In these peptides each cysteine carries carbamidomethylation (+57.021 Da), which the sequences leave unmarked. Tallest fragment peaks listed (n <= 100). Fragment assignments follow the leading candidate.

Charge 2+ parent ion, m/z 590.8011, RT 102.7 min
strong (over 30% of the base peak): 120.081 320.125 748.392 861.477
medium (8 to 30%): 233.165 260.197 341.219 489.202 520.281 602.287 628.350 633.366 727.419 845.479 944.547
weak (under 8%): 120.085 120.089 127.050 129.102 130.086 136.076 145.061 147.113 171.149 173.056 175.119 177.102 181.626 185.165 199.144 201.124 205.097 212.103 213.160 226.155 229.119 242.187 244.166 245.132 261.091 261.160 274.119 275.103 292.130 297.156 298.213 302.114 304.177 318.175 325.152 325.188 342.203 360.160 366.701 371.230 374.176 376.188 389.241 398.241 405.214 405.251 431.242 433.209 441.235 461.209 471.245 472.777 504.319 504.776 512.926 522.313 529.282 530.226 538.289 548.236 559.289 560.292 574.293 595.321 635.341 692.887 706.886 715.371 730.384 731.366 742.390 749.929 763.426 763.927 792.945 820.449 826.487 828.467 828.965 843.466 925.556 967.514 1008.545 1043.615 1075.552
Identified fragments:
m/z 147.113: y1
m/z 260.197: y2
m/z 389.241: y3
m/z 520.281: y4
m/z 633.366: y5
m/z 748.392: y6
m/z 861.477: y7
m/z 431.242: y7++
m/z 1008.545: y8
m/z 504.776: y8++
m/z 173.056: b2
m/z 320.125: b3
m/z 433.209: b4
m/z 548.236: b5
m/z 129.102: y1-H2O
m/z 130.086: y1-NH3
m/z 242.187: y2-H2O
m/z 371.230: y3-H2O
m/z 730.384: y6-H2O
m/z 731.366: y6-NH3
m/z 843.466: y7-H2O
m/z 302.114: b3-H2O
m/z 530.226: b5-H2O
m/z 145.061: a2
m/z 292.130: a3
m/z 405.214: a4
m/z 177.102: int(GF-CO)
m/z 201.124: int(ID-CO)
m/z 205.097: int(GF)
m/z 229.119: int(ID)
m/z 233.165: int(FI-CO)
m/z 245.132: int(LM)
m/z 261.091: int(ME)
m/z 261.160: int(FI)
m/z 342.203: int(IDL)
m/z 360.160: int(DLM)
m/z 374.176: int(LME)
m/z 376.188: int(FID)
m/z 489.202: int(DLME)
m/z 120.081: immonium F
Match: DGFIDLMELK
Estimated probability: 0.99
Close rivals: none found
Mods: none
Molecular formula: C53H85N11O17S
Error: +2.6 ppm
Share of listed intensity explained: 69%
Cleavages seen: 8 of 9
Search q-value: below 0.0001
Measured neutral mass: 1179.588 Da
Stretches of unproven order: D1-G2
Probably co-isolated: TPLEPPPIVVVVMGPPK (3+, m/z 590.68): y2 244.166, y3 341.219, y4 398.241, b4 441.235, y5 529.282, b5 538.289, y6 628.350, b6 635.341, y7 727.419, y8 826.487, b8 845.479, y9 925.556, b9 944.547, b10 1043.615

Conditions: The biological material was derived from Cricetulus griseus. Sample details: strain: CHO-K1GS (non-antibody producing); material: cell pellet; medium: CD FortiCHO with 4 mM L-glutamine; treatment: cycloheximide before harvest; dose: 100 µg/ml for 5 min; time: 96 h (exponential phase). Proteolysis was carried out with trypsin. Mass spectrometer: Orbitrap Eclipse. Fragmentation method: HCD.